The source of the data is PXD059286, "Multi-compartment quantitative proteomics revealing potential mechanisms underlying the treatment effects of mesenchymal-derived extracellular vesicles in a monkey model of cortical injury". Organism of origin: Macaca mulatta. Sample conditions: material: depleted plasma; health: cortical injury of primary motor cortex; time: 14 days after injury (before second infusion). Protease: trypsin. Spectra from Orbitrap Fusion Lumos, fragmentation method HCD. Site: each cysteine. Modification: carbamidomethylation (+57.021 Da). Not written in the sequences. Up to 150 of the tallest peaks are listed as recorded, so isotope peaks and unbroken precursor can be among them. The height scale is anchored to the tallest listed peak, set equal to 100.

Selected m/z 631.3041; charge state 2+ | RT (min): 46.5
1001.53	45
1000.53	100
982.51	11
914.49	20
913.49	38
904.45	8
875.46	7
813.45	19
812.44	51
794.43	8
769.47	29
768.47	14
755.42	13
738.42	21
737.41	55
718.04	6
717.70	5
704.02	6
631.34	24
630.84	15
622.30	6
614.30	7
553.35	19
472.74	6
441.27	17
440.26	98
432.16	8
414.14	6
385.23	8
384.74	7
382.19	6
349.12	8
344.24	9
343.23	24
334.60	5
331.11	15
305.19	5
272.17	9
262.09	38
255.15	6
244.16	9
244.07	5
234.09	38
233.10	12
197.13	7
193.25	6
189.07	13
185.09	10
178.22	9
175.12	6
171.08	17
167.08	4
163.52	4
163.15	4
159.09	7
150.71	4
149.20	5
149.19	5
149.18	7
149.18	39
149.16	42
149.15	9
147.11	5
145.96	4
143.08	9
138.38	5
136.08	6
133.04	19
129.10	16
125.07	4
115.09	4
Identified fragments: y1 = 175.12, y2 = 272.17, y4 = 440.26, y5 = 553.35, y6 = 755.42, y7 = 812.44, y8 = 913.49, y9 = 1000.53, b2 = 262.09, b3 = 349.12, y2-NH3 = 255.15, y9-H2O = 982.51, b2-H2O = 244.07, b3-H2O = 331.11, b4-H2O = 432.16, a1 = 133.04, a2 = 234.09, p-H2O^2 = 622.30, immonium W = 159.09, y4 isotope = 441.27, y7 isotope = 813.45, y8 isotope = 914.49, y9 isotope = 1001.53
Assignment: CTSTGW(+15.99)IPAPR (prob. 90%)
PTMs: oxidation on W6
Molecular formula: C54H84N16O17S
Monoisotopic mass: 1260.5921 Da
Cleavages seen: 8 of 10
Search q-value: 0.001
Observed mass: 1260.594 Da